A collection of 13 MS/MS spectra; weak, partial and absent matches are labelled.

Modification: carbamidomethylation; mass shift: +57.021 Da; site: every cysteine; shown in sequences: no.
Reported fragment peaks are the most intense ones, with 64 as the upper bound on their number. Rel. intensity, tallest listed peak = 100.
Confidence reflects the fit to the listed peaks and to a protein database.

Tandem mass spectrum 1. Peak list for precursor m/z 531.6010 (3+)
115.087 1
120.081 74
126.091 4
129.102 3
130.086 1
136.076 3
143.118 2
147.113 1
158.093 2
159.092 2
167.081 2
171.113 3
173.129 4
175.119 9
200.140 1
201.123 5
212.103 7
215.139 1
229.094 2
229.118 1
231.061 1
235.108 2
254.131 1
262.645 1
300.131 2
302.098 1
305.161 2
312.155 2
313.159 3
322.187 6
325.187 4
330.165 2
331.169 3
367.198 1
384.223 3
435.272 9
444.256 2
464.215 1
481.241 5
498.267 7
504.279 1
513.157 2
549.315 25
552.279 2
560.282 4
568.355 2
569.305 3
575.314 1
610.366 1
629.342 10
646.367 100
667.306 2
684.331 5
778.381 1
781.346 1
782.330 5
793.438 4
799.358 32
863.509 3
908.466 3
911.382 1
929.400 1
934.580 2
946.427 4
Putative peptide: (+42.01)-KVNNADDFPNLFR at M+1
Reliability: confident, 98%
Formula: C71H106N20O22 | Protein: Acetyl-CoA carboxylase 1 (ACACA, Q13085) | Protein's organism: Homo sapiens | Observed mass: 1591.781 Da (M+1 peak)
Fragment matches: 175.12 (y1 +R), 322.19 (y2 +F), 435.27 (y3 +L), 549.32 (y4 +N), 646.37 (y5 +P), 793.44 (y6 +F), 908.47 (y7 +D), 171.11 (b1 +(+42.01)-K), 384.22 (b3 +VN), 498.27 (b4 +N), 569.31 (b5 +A), 684.33 (b6 +D), 799.36 (b7 +D), 946.43 (b8 +F), 158.09 (y1-NH3), 305.16 (y2-NH3), 629.34 (y5-NH3), 367.20 (b3-NH3), 481.24 (b4-NH3), 552.28 (b5-NH3), 667.31 (b6-NH3), 781.35 (b7-H2O), 782.33 (b7-NH3), 929.40 (b8-NH3), 143.12 (a1), 212.10 (internal PN), 229.09 (internal NN), 231.06 (internal DD), 300.13 (internal NNA), 302.10 (internal ADD), 325.19 (internal PNL), 120.08 (immonium F)

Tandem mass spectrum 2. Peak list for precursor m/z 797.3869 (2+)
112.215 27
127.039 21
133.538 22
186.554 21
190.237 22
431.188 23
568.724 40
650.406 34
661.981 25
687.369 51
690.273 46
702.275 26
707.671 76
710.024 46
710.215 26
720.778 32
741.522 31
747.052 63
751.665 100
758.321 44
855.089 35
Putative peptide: none found
Observed mass: 1592.759 Da

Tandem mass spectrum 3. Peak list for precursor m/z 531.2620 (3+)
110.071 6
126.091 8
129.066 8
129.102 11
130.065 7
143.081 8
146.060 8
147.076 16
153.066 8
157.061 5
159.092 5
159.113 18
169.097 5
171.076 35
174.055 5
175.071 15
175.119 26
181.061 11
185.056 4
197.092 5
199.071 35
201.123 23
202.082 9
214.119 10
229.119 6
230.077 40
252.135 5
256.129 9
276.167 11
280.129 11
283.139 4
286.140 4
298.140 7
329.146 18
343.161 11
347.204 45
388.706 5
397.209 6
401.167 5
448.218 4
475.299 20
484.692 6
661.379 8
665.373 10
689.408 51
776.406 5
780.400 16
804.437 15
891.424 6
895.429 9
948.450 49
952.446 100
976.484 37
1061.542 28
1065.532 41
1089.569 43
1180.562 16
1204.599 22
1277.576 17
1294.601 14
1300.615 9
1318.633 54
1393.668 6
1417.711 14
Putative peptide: no confident match
Observed mass: 1590.764 Da

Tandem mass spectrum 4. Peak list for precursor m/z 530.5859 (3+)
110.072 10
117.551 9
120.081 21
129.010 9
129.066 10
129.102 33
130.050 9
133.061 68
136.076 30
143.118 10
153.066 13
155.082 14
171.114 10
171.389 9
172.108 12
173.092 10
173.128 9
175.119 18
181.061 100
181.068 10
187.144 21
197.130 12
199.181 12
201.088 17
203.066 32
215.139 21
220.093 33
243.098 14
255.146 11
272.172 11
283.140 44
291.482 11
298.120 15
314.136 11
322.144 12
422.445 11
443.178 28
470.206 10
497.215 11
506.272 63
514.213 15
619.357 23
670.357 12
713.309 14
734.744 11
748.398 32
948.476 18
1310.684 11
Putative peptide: (+42.01)-AEAEAQAEELSFPR
Reliability: probable, 85%
Formula: C68H104N18O26 | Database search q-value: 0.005 | Protein: Pyruvate carboxylase, mitochondrial (PC, P11498) | Protein's organism: Homo sapiens | Observed mass: 1588.736 Da
Fragment matches: 175.12 (y1 +R), 272.17 (y2 +P), 506.27 (y4 +SF), 619.36 (y5 +L), 748.40 (y6 +E), 948.48 (y8 +AE), 243.10 (b2 +(+42.01)-AE), 314.14 (b3 +A), 443.18 (b4 +E), 514.21 (b5 +A), 713.31 (b7 +QA), 255.15 (y2-NH3), 120.08 (immonium F)

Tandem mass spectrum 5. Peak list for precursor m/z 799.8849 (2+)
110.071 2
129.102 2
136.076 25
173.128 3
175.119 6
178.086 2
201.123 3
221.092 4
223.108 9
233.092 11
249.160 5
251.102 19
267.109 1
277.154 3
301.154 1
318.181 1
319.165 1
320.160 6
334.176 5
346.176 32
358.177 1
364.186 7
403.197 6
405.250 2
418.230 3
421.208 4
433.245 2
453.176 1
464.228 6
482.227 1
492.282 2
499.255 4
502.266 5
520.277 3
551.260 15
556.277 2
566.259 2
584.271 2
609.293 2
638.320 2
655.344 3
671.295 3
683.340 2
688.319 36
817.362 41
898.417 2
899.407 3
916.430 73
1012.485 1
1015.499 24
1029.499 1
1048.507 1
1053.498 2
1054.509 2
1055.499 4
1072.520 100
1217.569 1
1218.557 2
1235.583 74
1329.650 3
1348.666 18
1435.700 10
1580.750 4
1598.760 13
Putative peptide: YSLYGVVEHSGTMR
Reliability: confident, 99%
Formula: C70H107N19O22S | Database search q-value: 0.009 | Protein: Ubiquitin carboxyl-terminal hydrolase 16 (USP16, Q9Y5T5) | Protein's organism: Homo sapiens | Observed mass: 1597.755 Da | Peptide ends: one end was not made by the enzyme
Fragment matches: 175.12 (y1 +R), 464.23 (y4 +GTM), 551.26 (y5 +S), 688.32 (y6 +H), 817.36 (y7 +E), 916.43 (y8 +V), 1015.50 (y9 +V), 1072.52 (y10 +G), 1235.58 (y11 +Y), 1348.67 (y12 +L), 1435.70 (y13 +S), 251.10 (b2 +YS), 364.19 (b3 +L), 584.27 (b5 +YG), 683.34 (b6 +V), 1048.51 (b9 +VEH), 671.30 (y6-NH3), 898.42 (y8-H2O), 899.41 (y8-NH3), 1054.51 (y10-H2O), 1055.50 (y10-NH3), 1217.57 (y11-H2O), 1218.56 (y11-NH3), 609.29 (y11-H2O++), 233.09 (b2-H2O), 346.18 (b3-H2O), 566.26 (b5-H2O), 223.11 (a2), 556.28 (a5), 655.34 (a6), 1598.76 (prec), 173.13 (internal SL-CO), 201.12 (internal SL), 221.09 (internal YG), 249.16 (internal LY-CO), 267.11 (internal EH), 277.15 (internal LY), 320.16 (internal YGV), 334.18 (internal LYG), 421.21 (internal SLYG), 433.25 (internal LYGV), 110.07 (immonium H), 136.08 (immonium Y)

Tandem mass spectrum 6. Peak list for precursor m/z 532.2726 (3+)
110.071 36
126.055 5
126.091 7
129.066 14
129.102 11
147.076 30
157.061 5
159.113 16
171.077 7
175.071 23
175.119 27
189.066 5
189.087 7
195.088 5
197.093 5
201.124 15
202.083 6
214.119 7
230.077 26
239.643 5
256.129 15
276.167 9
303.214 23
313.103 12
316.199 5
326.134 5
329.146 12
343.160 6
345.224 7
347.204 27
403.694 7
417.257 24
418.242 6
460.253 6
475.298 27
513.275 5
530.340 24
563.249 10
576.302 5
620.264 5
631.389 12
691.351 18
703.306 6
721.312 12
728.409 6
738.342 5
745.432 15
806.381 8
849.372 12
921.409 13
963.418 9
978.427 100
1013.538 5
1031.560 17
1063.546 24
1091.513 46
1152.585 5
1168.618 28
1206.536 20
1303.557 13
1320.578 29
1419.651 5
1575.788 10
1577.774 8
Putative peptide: no reliable match
Observed mass: 1593.796 Da

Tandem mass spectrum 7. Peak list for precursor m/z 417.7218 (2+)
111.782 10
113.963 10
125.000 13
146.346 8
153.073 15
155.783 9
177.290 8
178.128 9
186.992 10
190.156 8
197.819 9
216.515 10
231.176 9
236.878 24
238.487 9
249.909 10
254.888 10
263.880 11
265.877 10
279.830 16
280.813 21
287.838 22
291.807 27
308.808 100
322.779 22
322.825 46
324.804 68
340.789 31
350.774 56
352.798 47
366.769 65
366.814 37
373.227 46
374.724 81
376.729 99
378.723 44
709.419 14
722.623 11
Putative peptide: no reliable match
Observed mass: 833.429 Da

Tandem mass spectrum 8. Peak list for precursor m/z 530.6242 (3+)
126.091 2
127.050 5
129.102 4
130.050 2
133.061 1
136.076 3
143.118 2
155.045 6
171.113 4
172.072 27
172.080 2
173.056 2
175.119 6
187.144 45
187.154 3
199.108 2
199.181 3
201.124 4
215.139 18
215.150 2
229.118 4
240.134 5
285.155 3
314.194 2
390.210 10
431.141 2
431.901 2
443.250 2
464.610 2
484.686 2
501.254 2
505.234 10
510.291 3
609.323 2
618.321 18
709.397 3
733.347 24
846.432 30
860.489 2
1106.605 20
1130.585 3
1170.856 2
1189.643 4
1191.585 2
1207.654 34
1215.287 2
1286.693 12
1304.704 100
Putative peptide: GNLPTSGNISGFIRR at M+1
Reliability: probable, 90%
Formula: C68H113N23O21 | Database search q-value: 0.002 | Protein: Dual E2 ubiquitin-conjugating enzyme/E3 ubiquitin-protein ligase BIRC6 (BIRC6, Q9NR09) | Protein's organism: Homo sapiens | Observed mass: 1588.851 Da (M+1 peak)
Fragment matches: 175.12 (y1 +R), 510.29 (y9++), 1106.61 (y10 +S), 1207.65 (y11 +T), 1304.70 (y12 +P), 709.40 (y13++ +L), 172.07 (b2 +GN), 285.16 (b3 +L), 314.19 (y2-NH3), 1189.64 (y11-H2O), 1286.69 (y12-H2O), 155.05 (b2-NH3), 171.11 (internal PT-CO), 199.11 (internal PT), 201.12 (internal IS)

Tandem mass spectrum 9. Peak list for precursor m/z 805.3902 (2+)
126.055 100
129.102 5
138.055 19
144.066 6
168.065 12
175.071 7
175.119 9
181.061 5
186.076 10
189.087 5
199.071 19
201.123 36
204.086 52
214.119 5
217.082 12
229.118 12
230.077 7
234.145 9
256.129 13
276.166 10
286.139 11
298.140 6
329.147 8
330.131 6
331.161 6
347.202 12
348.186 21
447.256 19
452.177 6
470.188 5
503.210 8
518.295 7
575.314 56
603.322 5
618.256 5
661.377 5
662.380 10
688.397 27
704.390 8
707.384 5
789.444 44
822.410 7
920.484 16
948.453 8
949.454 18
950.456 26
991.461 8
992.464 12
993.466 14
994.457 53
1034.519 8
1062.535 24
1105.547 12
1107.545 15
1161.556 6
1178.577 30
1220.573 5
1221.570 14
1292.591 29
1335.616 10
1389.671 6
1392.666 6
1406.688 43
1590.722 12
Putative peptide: DRGGSPSMSSAQVATR at M+3
Reliability: possible, 60%
Observed mass: 1608.766 Da (M+3 peak)
Fragment matches: 175.12 (y1 +R), 276.17 (y2 +T), 347.20 (y3 +A), 950.46 (y9), 1221.57 (y12 +SPS), 1335.62 (y14 +GG)

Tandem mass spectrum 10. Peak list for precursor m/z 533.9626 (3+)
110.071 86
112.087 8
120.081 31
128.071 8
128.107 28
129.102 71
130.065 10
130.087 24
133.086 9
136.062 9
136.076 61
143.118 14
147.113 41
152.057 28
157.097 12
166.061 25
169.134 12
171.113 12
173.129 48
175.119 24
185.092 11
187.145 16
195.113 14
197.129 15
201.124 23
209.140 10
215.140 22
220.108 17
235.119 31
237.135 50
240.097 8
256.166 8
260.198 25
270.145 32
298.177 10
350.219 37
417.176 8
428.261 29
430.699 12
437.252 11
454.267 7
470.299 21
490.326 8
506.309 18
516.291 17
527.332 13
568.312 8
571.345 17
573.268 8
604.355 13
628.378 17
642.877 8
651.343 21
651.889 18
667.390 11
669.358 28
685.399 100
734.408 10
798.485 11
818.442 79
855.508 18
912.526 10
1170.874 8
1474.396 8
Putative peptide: unassigned
Observed mass: 1598.866 Da

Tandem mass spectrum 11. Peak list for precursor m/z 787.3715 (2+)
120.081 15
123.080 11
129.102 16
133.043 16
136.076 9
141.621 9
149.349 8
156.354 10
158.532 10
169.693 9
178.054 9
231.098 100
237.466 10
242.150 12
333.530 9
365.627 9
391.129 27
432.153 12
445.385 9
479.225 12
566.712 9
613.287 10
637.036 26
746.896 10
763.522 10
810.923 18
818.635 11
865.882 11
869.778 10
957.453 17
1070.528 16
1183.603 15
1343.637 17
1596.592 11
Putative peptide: unknown
Observed mass: 1572.728 Da

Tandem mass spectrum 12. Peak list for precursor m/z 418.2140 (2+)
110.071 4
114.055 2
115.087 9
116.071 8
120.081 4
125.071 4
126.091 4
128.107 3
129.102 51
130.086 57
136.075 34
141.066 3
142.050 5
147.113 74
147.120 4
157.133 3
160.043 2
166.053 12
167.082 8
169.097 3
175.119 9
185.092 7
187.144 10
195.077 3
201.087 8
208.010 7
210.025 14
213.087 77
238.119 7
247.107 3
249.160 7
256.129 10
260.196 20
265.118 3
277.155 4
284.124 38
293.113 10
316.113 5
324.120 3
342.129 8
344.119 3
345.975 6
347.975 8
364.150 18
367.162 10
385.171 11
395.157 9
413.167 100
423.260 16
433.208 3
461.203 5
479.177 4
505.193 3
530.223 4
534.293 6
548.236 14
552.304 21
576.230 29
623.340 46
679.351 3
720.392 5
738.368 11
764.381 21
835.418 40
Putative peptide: (+26.02)-DFDTALK
Reliability: likely, 80%
Observed mass: 834.413 Da
Fragment matches: 147.11 (y1 +K), 260.20 (y2 +L), 142.05 (b1 +(+26.02)-D), 505.19 (b4 +FDT), 576.23 (b5 +A), 129.10 (y1-H2O), 130.09 (y1-NH3), 114.06 (a1), 548.24 (a5), 835.42 (prec), 364.15 (internal FDT), 120.08 (immonium F)

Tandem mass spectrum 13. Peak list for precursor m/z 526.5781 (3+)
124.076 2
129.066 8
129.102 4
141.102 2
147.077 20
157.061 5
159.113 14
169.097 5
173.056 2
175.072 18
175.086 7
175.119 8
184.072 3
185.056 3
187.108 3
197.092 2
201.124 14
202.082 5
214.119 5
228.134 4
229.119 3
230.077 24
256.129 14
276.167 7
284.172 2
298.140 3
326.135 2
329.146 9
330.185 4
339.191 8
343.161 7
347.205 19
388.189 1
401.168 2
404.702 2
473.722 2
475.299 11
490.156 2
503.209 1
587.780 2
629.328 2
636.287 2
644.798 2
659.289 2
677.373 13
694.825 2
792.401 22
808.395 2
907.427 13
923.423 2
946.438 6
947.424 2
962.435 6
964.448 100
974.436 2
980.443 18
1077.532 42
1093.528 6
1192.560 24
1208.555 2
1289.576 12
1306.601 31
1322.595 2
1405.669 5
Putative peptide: not identified
Observed mass: 1576.712 Da

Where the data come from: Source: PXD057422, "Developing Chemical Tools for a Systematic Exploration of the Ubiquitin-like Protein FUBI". Sample origin: Homo sapiens. Digestion enzyme: trypsin. Instrument = Orbitrap Exploris 480. The peak lists were processed by MaxQuant, which moves fragments of known charge to their 1+ m/z.